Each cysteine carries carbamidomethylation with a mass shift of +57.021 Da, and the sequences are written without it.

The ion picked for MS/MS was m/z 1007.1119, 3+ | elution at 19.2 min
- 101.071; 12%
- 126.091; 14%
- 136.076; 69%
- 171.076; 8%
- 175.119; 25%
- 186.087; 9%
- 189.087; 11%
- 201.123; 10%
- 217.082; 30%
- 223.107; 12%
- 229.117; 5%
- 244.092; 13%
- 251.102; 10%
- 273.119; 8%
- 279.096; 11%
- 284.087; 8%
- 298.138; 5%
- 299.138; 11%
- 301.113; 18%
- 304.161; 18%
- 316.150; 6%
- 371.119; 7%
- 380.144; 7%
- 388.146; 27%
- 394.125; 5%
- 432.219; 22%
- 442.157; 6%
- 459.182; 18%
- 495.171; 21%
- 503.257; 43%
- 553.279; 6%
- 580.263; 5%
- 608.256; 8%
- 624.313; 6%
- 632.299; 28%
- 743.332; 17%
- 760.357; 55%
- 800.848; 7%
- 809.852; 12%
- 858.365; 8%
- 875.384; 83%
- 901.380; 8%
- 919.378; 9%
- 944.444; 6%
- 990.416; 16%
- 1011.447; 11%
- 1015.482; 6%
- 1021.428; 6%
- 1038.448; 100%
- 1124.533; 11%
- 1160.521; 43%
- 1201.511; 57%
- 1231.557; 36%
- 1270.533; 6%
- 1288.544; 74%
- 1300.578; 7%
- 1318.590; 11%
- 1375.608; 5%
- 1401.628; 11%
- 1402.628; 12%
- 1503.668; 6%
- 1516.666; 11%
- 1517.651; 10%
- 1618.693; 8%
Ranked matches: {"TDYDLSSHAK[+42.0106]ASGQDLSYYDQEAQER": 0.99}
PTMs: acetylation on K10
Formula: C127H187N35O51
Theoretical neutral mass: 3018.3115 Da
Mass error: +0.8 ppm
Intensity explained: 90%
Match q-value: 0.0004
From protein: Glycine--tRNA ligase (glyQS, Q9L2H9)
Location: 289-314
Organism: Streptomyces coelicolor
Observed mass: 3018.314 Da
Order taken from the database: T1-D2, S6-H8
Peak labels: 101.071 (immonium Q), 126.091 (immonium K(ac)-NH3), 136.076 (immonium Y), 175.119 (y1), 186.087 (internal GQ), 189.087 (a2), 201.123 (internal LS), 217.082 (b2), 223.107 (internal SY-CO), 229.117 (internal DL), 244.092 (internal QD), 251.102 (internal SY), 273.119 (internal SGQ), 279.096 (internal DY), 298.138 (internal DLS-H2O), 301.113 (internal GQD), 304.161 (y2), 316.150 (internal DLS), 380.144 (b3), 388.146 (internal SGQD), 394.125 (internal DYD), 432.219 (y3), 442.157 (internal YYD), 495.171 (b4), 503.257 (y4), 580.263 (a5), 608.256 (b5), 632.299 (y5), 743.332 (y6-NH3), 760.357 (y6), 800.848 (b15-H2O 2+), 809.852 (b15 2+), 858.365 (y7-NH3), 875.384 (y7), 919.378 (b8), 990.416 (b9), 1021.428 (y8-NH3), 1038.448 (y8), 1160.521 (b10), 1201.511 (y9), 1231.557 (b11), 1270.533 (y10-H2O), 1288.544 (y10), 1300.578 (b12-H2O), 1318.590 (b12), 1375.608 (b13), 1401.628 (y11), 1402.628 (y11 iso1), 1503.668 (b14), 1516.666 (y12), 1618.693 (b15)

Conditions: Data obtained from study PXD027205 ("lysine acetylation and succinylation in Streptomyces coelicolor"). The sample originates from Streptomyces coelicolor. Sample details: strain: M145; material: mycelium cells; medium: TSB with 50 mM glucose; time: log phase, 2 days. Enzyme used for proteolysis: trypsin. The spectra come from Q Exactive HF-X, and fragmentation was by HCD.